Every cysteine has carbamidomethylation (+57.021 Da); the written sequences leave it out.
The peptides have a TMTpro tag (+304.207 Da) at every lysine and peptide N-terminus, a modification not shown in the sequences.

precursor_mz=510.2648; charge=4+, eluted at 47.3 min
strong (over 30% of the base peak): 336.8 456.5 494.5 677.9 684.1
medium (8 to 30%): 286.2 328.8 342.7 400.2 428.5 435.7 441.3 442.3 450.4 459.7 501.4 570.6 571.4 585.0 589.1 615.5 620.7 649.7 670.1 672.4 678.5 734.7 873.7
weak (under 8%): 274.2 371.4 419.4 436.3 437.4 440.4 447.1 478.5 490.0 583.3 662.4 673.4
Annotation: 274.2 is y2 +VR | 672.4 is y6 | 336.8 is y6²⁺ | 585.0 is y10²⁺ | 620.7 is y11²⁺ +A | 459.7 is y12³⁺ +H | 436.3 is b1 +M | 662.4 is b3 +PE | 400.2 is b4²⁺ +H | 435.7 is b5²⁺ +A | 615.5 is b8²⁺ +IVM[+15.9949] | 684.1 is b9²⁺ +H | 456.5 is b9³⁺ | 589.1 is b13³⁺ | 673.4 is y6 isotope
Candidate: MPEHAIVM[+15.9949]HPGPM[+15.9949]VR (weak, 50%) or MPEHALVM[+15.9949]HPGPM[+15.9949]VR (weak, 50%)
The I/L forms fit the peaks equally well.
Observed mass: 2037.030 Da

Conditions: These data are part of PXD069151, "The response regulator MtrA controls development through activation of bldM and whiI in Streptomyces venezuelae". The biological source of the sample is Streptomyces venezuelae. The protein sample was treated with trypsin for digestion. Precursors were fragmented using CID; instrument: Orbitrap Eclipse. MS2 resolution: low (0.5 m/z tolerance).